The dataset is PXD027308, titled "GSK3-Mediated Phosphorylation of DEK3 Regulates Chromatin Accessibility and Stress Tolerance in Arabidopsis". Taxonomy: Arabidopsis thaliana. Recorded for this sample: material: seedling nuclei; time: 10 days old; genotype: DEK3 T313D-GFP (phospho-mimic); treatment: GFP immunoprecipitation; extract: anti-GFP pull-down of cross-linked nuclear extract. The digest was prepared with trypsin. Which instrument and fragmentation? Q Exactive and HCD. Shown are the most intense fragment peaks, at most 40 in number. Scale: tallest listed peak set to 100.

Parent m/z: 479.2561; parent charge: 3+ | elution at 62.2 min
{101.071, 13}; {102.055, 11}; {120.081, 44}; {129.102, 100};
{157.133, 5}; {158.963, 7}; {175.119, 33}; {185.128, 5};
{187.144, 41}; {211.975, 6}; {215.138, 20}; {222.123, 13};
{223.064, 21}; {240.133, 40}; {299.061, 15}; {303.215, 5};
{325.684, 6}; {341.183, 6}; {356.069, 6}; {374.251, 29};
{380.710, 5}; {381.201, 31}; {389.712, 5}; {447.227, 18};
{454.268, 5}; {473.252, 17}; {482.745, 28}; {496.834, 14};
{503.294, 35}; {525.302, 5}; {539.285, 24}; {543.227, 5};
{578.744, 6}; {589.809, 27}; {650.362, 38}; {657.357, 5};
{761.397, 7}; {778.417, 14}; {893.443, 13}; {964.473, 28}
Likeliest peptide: EKTLADQFEAKR
Posterior probability: 99%
Mods: none
Precursor mass error: -0.2 ppm
Backbone bonds with an ion: 10 of 11
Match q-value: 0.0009
Annotation: 175.119 (y1), 303.215 (y2), 374.251 (y3), 503.294 (y4), 650.362 (y5), 325.684 (y5++), 778.417 (y6), 389.712 (y6++), 893.443 (y7), 447.227 (y7++), 964.473 (y8), 482.745 (y8++), 539.285 (y9++), 589.809 (y10++), 761.397 (y6-NH3), 380.710 (y6-H2O++), 381.201 (y6-NH3++), 240.133 (b2-H2O), 341.183 (b3-H2O), 454.268 (b4-H2O), 525.302 (b5-H2O), 102.055 (a1), 473.252 (parent-H2O+++), 157.133 (internal LA-CO), 185.128 (internal LA), 187.144 (internal TL-CO), 215.138 (internal TL), 101.071 (imm(Q)), 120.081 (imm(F))